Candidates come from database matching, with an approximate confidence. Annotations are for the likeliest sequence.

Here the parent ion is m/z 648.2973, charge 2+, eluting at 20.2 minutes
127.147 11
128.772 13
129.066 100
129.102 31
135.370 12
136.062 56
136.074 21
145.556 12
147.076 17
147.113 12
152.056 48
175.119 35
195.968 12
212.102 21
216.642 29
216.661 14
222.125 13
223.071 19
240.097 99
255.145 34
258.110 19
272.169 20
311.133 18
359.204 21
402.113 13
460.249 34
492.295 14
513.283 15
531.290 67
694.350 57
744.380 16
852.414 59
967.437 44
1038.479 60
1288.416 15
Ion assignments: 175.119 (y1 +R), 272.169 (y2 +P), 359.204 (y3 +S), 460.249 (y4 +T), 531.290 (y5 +A), 694.350 (y6 +Y), 852.414 (y8 +GT), 967.437 (y9 +D), 1038.479 (y10 +A), 258.110 (b2 +EQ), 255.145 (y2-NH3), 513.283 (y5-H2O), 240.097 (b2-H2O), 311.133 (b3-H2O), 136.074 (immonium Y)
Call: EQADGTYATSPR
Probability: 99%
Other possibilities: none in contention
Modified residues: none
Calculated mass: 1294.5790 Da
Share of listed intensity explained: 56%
Bond coverage: 9 of 11
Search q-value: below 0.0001
Precursor neutral mass: 1294.580 Da

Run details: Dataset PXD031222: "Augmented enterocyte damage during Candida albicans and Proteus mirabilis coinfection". Species listed for the study: Candida albicans and Proteus mirabilis HI4320. Recorded for this sample: strain: HI4320; medium: KBM cell culture medium; treatment: none (unconditioned medium); time: 5 h. The peptides result from digestion with trypsin. Instrument used: Q Exactive HF.